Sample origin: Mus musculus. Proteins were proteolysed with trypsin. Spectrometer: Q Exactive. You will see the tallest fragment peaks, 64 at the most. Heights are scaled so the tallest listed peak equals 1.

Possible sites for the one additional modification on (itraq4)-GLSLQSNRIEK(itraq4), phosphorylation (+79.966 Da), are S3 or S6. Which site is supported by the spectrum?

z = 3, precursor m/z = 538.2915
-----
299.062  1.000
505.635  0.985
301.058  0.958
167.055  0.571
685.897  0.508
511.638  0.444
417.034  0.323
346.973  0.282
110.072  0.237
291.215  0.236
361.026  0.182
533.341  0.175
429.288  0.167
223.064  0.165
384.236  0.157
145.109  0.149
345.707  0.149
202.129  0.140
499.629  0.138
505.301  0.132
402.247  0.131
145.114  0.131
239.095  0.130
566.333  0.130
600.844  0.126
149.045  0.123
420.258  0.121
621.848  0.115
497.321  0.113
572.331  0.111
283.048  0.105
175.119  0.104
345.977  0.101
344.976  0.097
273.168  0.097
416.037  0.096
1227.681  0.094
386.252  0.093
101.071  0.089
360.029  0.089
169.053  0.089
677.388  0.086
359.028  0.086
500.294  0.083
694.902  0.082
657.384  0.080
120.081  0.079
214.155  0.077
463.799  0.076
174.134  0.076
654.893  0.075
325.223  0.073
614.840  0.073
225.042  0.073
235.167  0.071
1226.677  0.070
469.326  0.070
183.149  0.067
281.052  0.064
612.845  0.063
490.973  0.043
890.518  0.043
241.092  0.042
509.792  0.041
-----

Compatible with y7++ at 509.792, y8++ at 566.333 and y6 at 890.518: S3. Not compatible: S6. Position of the modification: S3. Written out: (itraq4)-GLS(ph)LQSNRIEK(itraq4).

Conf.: 0.99
Fragment matches:
101.071	immonium Q
145.109	cleaved tag
174.134	a1
202.129	b1
291.215	y1
384.236	b3-H3PO4
402.247	y5++
420.258	y2
497.321	b4-H3PO4
505.635	precursor-H3PO4+++
509.792	y7++
533.341	y3
566.333	y8++
600.844	y9-H3PO4++
612.845	b10-H3PO4++
657.384	y10-H3PO4++
890.518	y6